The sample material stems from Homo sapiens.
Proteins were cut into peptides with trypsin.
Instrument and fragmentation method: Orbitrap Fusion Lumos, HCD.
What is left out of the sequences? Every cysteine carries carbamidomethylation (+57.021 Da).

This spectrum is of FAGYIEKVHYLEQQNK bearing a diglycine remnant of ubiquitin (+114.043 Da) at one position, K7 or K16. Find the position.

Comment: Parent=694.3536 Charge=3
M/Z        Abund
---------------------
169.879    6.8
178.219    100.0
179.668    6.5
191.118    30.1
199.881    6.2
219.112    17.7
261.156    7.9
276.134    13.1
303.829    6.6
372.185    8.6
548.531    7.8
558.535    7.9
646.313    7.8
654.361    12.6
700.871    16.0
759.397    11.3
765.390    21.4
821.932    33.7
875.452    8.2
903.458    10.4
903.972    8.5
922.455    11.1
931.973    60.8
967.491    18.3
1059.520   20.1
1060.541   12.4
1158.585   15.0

The assignment to K7 agrees with y6 at 759.397, y8 at 1059.520 and y9 at 1158.585, while the assignment to K16 does not. The modification is on K7: FAGYIEK(gg)VHYLEQQNK.

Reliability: near certain, 99%
Peak assignments: 191.118 -> a2, 219.112 -> b2, 261.156 -> y2, 276.134 -> b3, 372.185 -> y3-NH3, 646.313 -> y5, 700.871 -> y10^2, 759.397 -> y6, 765.390 -> y11^2, 821.932 -> y12^2, 903.458 -> y13^2, 922.455 -> y7, 931.973 -> y14^2, 967.491 -> y15^2, 1059.520 -> y8, 1158.585 -> y9